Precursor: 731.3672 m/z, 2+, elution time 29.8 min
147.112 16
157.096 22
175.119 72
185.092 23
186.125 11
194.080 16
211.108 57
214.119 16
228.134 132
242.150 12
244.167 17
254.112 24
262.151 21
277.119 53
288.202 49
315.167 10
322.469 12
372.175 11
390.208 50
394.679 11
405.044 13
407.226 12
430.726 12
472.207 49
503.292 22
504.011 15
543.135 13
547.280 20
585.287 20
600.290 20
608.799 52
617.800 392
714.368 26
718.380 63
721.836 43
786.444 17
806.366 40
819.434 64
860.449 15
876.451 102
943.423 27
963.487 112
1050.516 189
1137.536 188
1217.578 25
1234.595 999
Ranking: {"VQPSSSGTSQLQSR": 0.99}
Modifications: none; Theoretical neutral mass: 1460.7219 Da; Precursor mass error: -1.4 ppm; Matched intensity: 82%; Bond coverage: 11 of 13; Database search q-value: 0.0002
Annotated peaks: 157.096 = internal PS-CO, 175.119 = y1, 185.092 = internal PS, 211.108 = b2-NH3, 228.134 = b2, 242.150 = internal QL, 262.151 = y2, 390.208 = y3, 503.292 = y4, 608.799 = y12-H2O(2+), 617.800 = y12(2+), 718.380 = y6, 819.434 = y7, 876.451 = y8, 963.487 = y9, 1050.516 = y10, 1137.536 = y11, 1217.578 = y12-NH3, 1234.595 = y12

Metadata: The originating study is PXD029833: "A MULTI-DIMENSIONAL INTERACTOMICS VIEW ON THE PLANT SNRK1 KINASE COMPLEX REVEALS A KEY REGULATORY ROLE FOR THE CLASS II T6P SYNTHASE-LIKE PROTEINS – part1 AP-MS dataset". The sample comes from Arabidopsis thaliana. The sample was digested using trypsin.